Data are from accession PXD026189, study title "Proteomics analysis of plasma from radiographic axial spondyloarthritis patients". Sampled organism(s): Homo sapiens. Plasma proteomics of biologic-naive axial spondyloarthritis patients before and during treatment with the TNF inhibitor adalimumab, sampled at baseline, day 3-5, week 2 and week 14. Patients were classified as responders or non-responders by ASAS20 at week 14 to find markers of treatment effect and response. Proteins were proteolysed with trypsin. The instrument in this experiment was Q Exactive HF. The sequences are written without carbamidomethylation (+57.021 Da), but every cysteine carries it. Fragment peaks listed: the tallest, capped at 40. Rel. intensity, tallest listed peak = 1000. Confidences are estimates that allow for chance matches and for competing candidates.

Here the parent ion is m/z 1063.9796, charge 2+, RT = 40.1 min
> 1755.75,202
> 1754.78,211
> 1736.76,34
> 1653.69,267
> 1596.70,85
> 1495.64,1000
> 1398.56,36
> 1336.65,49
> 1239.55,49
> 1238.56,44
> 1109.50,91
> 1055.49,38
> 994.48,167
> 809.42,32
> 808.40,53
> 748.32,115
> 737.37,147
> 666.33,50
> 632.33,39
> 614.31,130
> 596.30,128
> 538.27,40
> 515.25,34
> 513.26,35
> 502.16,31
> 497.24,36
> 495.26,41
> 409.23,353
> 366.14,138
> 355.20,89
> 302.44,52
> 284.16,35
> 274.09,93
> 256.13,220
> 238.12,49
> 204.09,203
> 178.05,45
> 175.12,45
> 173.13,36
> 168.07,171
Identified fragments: y12 (1495.64) | y3 (409.23) | y14 (1653.69) | b3-H2O (256.13) | y15 (1754.78) | y8 (994.48) | y6 (737.37) | b7-H2O (614.31) | y12 2+ (748.32) | y9 (1109.50) | b4-H2O (355.20) | y13 (1596.70) | y7 (808.40) | y5 (666.33) | y10 13C (1239.55) | y1 (175.12) | y10 (1238.56) | y4 (538.27) | b7 (632.33) | parent-NH3 2+ (1055.49) | y11 (1398.56) | b6-H2O (513.26) | y15-H2O (1736.76) | internal-PCQ(+0.98)D (502.16)
Best candidate: ATTVTGTPCQ(+0.98)DWAAQEPHR 0.99
Modifications: deamidation on Q10
Calculated mass: 2125.9487 Da
Explained intensity: 71%
Backbone bonds with an ion: 14 of 18
Taxon: Homo sapiens
Neutral mass: 2125.945 Da